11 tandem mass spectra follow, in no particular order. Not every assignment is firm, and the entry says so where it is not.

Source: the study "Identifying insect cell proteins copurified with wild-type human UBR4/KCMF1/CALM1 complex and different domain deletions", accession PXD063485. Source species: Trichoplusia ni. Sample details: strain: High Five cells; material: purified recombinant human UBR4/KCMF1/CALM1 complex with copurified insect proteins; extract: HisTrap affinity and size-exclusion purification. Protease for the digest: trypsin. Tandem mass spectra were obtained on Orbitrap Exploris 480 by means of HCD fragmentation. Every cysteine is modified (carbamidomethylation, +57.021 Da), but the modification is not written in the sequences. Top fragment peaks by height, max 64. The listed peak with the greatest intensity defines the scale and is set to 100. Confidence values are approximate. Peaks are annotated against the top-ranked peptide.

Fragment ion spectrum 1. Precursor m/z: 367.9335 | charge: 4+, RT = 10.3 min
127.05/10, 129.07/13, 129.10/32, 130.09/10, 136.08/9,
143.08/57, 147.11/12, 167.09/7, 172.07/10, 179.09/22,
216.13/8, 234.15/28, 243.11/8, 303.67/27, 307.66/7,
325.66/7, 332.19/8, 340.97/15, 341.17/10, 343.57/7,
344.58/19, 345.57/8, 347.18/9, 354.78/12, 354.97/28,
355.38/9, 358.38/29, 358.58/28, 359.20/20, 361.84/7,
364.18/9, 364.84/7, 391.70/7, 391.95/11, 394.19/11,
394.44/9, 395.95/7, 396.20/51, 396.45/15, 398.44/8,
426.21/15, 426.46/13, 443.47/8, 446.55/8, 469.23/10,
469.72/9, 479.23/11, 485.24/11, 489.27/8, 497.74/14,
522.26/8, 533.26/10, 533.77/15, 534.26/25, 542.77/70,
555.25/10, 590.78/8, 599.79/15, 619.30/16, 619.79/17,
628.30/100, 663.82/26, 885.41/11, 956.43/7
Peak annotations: [(147.11, "y1+ +K"), (234.15, "y2+ +S"), (542.77, "y9++"), (599.79, "y10++ +N"), (628.30, "y11++ +G"), (663.82, "y12++ +A"), (143.08, "b2+ +AA"), (129.10, "y1-H2O+"), (130.09, "y1-NH3+"), (216.13, "y2-H2O+"), (485.24, "y8-H2O++"), (533.77, "y9-H2O++"), (534.26, "y9-NH3++"), (619.30, "y11-H2O++"), (619.79, "y11-NH3++"), (243.11, "int AGN")]
Best hit: AAAGNPRATQCHSK
Probability: 0.90
Other candidates: -

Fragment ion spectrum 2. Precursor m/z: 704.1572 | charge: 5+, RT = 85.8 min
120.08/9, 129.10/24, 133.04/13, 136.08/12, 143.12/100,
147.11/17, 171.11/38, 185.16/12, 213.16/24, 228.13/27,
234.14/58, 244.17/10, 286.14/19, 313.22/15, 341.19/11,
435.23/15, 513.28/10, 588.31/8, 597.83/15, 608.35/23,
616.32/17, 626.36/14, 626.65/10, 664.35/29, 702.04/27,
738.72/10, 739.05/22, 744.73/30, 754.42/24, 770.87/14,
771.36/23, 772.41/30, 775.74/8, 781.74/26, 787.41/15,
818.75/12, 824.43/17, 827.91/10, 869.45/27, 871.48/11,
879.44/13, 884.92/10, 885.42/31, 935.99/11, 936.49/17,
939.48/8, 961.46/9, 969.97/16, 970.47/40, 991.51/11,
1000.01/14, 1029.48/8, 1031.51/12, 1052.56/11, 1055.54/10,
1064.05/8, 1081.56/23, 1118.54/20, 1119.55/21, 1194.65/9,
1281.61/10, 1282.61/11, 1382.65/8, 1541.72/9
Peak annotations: [(147.11, "y1+ +K"), (234.14, "y2+ +S"), (588.31, "y15+++"), (939.48, "y16++ +D"), (626.65, "y16+++"), (664.35, "y17+++ +L"), (1052.56, "y18++ +L"), (702.04, "y18+++"), (744.73, "y19+++ +Q"), (787.41, "y20+++ +Q"), (513.28, "b4+"), (626.36, "b5+ +L"), (754.42, "b6+ +Q"), (869.45, "b7+ +D"), (435.23, "b7++"), (1029.48, "b8+ +C"), (129.10, "y1-H2O+"), (608.35, "b5-H2O+"), (133.04, "immonium C(cam)")]
Best hit: LQRDLQDCQQQLLDEQSTRLRLAMEVDSK
Probability: 0.90
Other candidates: -

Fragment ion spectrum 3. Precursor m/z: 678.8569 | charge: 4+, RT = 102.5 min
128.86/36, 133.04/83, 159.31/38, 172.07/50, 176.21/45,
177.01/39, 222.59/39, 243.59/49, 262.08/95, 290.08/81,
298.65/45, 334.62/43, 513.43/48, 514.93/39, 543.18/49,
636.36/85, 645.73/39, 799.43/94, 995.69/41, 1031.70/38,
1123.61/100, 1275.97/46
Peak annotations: [(636.36, "y4+"), (799.43, "y5+ +Y"), (1123.61, "y8+ +PNL"), (290.08, "b2+ +CE"), (543.18, "b5-NH3+"), (133.04, "a1+"), (262.08, "a2+"), (172.07, "int GN")]
Best hit: CEGNVPLIHVTLQQPNLYFWRK
Probability: 0.60
Other candidates: -

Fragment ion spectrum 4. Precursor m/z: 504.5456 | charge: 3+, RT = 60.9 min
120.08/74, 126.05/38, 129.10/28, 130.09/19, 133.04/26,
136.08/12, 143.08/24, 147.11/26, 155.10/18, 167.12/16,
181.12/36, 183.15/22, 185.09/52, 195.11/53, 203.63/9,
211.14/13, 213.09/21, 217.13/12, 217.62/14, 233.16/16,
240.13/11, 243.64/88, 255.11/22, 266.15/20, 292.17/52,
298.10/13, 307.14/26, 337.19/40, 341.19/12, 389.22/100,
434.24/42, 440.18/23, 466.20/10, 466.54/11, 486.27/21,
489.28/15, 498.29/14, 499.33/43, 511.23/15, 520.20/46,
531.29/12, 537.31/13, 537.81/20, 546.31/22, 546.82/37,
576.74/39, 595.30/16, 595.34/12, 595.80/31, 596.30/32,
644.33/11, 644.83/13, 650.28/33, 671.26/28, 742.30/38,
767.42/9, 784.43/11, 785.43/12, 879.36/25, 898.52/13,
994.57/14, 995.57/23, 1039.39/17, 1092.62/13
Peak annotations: [(147.11, "y1+ +K"), (307.14, "y2+ +C"), (511.23, "y4+ +GF"), (671.26, "y5+ +C"), (742.30, "y6+ +A"), (879.36, "y7+ +H"), (440.18, "y7++"), (1039.39, "y8+ +C"), (520.20, "y8++"), (576.74, "y9++ +L"), (650.28, "y10++ +F"), (466.20, "y11+++ +P"), (213.09, "b2+ +DP"), (129.10, "y1-H2O+"), (130.09, "y1-NH3+"), (185.09, "a2+"), (120.08, "immonium F"), (133.04, "immonium C(cam)"), (466.54, "y11+++ isotope")]
Best hit: DPFLCHACGFCK
Probability: 0.99
Other candidates: -

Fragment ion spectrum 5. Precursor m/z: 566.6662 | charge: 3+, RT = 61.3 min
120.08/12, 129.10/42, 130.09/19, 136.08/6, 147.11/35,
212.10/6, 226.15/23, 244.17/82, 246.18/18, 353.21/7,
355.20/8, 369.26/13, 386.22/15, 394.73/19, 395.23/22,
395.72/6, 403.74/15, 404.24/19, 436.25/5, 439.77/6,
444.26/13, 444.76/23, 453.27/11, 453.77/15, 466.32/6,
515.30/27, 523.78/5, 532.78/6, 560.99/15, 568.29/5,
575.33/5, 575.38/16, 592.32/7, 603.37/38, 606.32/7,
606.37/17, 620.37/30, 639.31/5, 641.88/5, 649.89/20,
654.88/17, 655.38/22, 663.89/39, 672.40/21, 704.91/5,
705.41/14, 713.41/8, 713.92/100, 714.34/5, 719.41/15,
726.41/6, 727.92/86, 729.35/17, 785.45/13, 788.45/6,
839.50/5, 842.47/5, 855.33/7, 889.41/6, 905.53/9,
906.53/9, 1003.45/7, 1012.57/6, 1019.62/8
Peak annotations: [(147.11, "y1+ +K"), (244.17, "y2+ +P"), (726.41, "y7+"), (839.50, "y8+ +L"), (575.33, "b5+"), (515.30, "b9++"), (620.37, "b11++ +PL"), (663.89, "b12++ +S"), (727.92, "b13++ +Q"), (129.10, "y1-H2O+"), (130.09, "y1-NH3+"), (226.15, "y2-H2O+"), (355.20, "y3-NH3+"), (842.47, "b7-NH3+"), (1012.57, "b9-NH3+"), (654.88, "b12-H2O++"), (719.41, "b13-NH3++"), (560.99, "prec-NH3+++"), (120.08, "immonium F"), (655.38, "b12-H2O++ isotope")]
Best hit: RLSAFQRLGPLSQPK
Probability: 0.99
Other candidates: -

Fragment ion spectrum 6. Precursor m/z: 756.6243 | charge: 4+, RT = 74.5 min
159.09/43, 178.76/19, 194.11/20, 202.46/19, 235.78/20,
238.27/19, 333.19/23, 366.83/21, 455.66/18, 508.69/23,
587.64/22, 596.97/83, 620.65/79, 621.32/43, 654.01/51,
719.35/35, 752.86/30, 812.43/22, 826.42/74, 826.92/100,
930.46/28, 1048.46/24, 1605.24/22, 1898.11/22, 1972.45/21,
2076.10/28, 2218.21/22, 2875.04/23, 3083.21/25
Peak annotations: [(333.19, "y2+ +WK"), (719.35, "b12++"), (826.42, "b14++ +TL"), (596.97, "b15+++ +H"), (930.46, "b16++ +A"), (620.65, "b16+++"), (1048.46, "y8-NH3+"), (159.09, "immonium W"), (826.92, "b14++ isotope")]
Best hit: EGMLRRQHTEAQTLHAVQTMGWEWK
Probability: 0.60
Other candidates: -

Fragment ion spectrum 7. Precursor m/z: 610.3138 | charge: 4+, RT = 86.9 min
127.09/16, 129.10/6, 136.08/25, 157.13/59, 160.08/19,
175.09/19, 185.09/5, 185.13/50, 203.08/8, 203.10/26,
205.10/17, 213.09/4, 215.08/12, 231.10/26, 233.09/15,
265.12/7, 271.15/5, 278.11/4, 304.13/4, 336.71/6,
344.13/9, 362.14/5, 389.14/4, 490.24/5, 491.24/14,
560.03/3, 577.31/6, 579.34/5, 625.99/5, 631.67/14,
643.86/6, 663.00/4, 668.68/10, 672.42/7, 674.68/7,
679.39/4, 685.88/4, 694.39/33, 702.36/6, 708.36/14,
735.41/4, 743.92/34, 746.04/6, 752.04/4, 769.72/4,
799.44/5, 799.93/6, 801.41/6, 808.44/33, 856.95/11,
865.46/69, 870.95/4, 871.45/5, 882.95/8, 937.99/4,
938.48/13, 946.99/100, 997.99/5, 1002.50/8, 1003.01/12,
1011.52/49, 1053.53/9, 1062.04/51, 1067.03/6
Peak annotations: [(672.42, "y5+"), (336.71, "y5++"), (579.34, "y9++"), (643.86, "y10++ +E"), (694.39, "y11++ +T"), (743.92, "y12++ +V"), (808.44, "y13++ +E"), (865.46, "y14++ +N"), (577.31, "y14+++"), (946.99, "y15++ +Y"), (631.67, "y15+++"), (1011.52, "y16++ +E"), (674.68, "y16+++"), (1062.04, "y17++ +T"), (708.36, "y17+++"), (752.04, "y18+++ +M"), (185.13, "b2+ +LA"), (129.10, "y1-H2O+"), (685.88, "y11-NH3++"), (735.41, "y12-NH3++"), (799.44, "y13-H2O++"), (799.93, "y13-NH3++"), (856.95, "y14-NH3++"), (937.99, "y15-H2O++"), (938.48, "y15-NH3++"), (1002.50, "y16-H2O++"), (1003.01, "y16-NH3++"), (1053.53, "y17-NH3++"), (157.13, "a2+"), (175.09, "int AM-CO"), (203.08, "int AM"), (203.10, "int TE-CO"), (205.10, "int MT-CO"), (213.09, "int TE-H2O"), (215.08, "int MT-H2O"), (231.10, "int TE"), (233.09, "int MT"), (278.11, "int YN"), (304.13, "int AMT"), (344.13, "int MTE-H2O"), (362.14, "int MTE"), (136.08, "immonium Y")]
Best hit: LAMTEYNEVTERLSELRQQK
Probability: 0.99
Other candidates: -

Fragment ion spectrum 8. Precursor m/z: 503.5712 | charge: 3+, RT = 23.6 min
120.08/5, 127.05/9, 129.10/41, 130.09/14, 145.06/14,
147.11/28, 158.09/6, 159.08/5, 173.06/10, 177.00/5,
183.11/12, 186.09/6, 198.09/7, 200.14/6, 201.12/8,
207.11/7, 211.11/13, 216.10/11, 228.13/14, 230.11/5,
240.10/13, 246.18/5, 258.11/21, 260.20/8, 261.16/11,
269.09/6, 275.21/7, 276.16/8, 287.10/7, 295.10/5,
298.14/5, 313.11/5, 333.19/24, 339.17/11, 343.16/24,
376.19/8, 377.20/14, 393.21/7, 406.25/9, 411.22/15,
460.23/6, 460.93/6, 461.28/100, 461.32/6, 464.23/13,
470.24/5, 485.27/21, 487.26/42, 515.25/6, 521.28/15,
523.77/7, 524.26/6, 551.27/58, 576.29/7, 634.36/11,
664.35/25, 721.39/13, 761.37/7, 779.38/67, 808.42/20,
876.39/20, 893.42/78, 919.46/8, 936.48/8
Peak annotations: [(147.11, "y1+ +K"), (275.21, "y2+ +K"), (406.25, "y3+ +M"), (521.28, "y4+ +D"), (634.36, "y5+ +I"), (721.39, "y6+ +S"), (808.42, "y7+ +S"), (936.48, "y8+ +Q"), (576.29, "y10++ +SQ"), (173.06, "b2+ +DG"), (287.10, "b3+ +N"), (129.10, "y1-H2O+"), (130.09, "y1-NH3+"), (919.46, "y8-NH3+"), (460.23, "y8-NH3++"), (523.77, "y9-H2O++"), (524.26, "y9-NH3++"), (269.09, "b3-H2O+"), (145.06, "a2+")]
Best hit: DGNASQQSSIDMKK
Probability: 0.99
Other candidates: -

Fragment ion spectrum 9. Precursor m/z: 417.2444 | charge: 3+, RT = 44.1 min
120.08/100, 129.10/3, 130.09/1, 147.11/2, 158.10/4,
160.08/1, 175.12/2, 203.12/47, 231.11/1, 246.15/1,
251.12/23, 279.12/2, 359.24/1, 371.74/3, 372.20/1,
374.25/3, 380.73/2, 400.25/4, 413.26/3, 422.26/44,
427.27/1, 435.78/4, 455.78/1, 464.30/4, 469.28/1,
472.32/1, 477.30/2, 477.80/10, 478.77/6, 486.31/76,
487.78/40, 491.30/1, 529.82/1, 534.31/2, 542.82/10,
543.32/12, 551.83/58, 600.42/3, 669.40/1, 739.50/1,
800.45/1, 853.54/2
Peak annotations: [(147.11, "y1+ +K"), (374.25, "y3+ +AR"), (600.42, "y5+ +LL"), (435.78, "y7++ +NR"), (486.31, "y8++ +T"), (551.83, "y9++ +M"), (279.12, "b2+ +FM"), (129.10, "y1-H2O+"), (130.09, "y1-NH3+"), (739.50, "y6-NH3+"), (853.54, "y7-NH3+"), (427.27, "y7-NH3++"), (477.30, "y8-H2O++"), (477.80, "y8-NH3++"), (542.82, "y9-H2O++"), (543.32, "y9-NH3++"), (251.12, "a2+"), (372.20, "int TNR"), (120.08, "immonium F")]
Best hit: FMTNRLLARK
Probability: 0.99
Other candidates: -

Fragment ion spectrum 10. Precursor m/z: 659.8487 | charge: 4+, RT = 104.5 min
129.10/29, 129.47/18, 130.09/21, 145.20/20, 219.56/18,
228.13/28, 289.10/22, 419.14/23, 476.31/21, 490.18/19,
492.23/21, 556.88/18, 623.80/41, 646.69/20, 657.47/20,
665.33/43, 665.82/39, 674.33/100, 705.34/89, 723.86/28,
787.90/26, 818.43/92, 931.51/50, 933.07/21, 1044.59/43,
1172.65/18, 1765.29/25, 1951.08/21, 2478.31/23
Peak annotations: [(492.23, "y4+"), (705.34, "y6+ +NV"), (818.43, "y7+ +I"), (931.51, "y8+ +L"), (1044.59, "y9+ +L"), (1172.65, "y10+ +Q"), (289.10, "b2+ +QC"), (129.10, "y1-H2O+"), (130.09, "y1-NH3+"), (419.14, "b3-NH3+"), (490.18, "b4-NH3+"), (623.80, "b11-H2O++"), (674.33, "b12-H2O++"), (723.86, "b13-H2O++"), (787.90, "b14-H2O++"), (228.13, "int VQ")]
Best hit: QCFAVLRQSSSTVQLLINVSEEK
Probability: 0.90
Other candidates: -

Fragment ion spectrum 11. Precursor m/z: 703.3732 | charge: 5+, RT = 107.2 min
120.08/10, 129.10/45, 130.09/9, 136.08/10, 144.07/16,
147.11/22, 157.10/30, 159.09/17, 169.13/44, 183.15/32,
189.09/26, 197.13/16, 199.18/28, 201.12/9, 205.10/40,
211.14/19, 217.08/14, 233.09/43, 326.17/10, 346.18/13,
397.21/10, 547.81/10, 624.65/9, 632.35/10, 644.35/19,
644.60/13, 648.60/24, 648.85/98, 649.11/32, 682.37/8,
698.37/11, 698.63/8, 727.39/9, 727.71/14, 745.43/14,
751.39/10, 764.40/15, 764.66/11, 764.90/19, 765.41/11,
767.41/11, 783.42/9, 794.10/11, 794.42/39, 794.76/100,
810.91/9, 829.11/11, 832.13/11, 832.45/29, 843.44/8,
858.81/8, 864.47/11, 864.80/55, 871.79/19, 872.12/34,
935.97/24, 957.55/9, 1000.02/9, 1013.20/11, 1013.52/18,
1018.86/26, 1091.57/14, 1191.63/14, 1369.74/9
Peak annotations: [(147.11, "y1+ +K"), (682.37, "y6+"), (783.42, "y7+ +T"), (1369.74, "y12+"), (764.40, "y14++ +GT"), (1191.63, "y21++"), (794.76, "y21+++"), (832.45, "y22+++ +I"), (1018.86, "y28+++"), (233.09, "b2+ +TM"), (346.18, "b3+ +L"), (644.35, "b12++"), (129.10, "y1-H2O+"), (130.09, "y1-NH3+"), (765.41, "y7-H2O+"), (1013.52, "y9-H2O+"), (727.39, "y13-NH3++"), (205.10, "a2+"), (120.08, "immonium F"), (136.08, "immonium Y"), (764.90, "y14++ isotope")]
Best hit: TMLISTNGSIIRLVDAYHGTPLQTFTGHLNNK
Probability: 0.90
Other candidates: -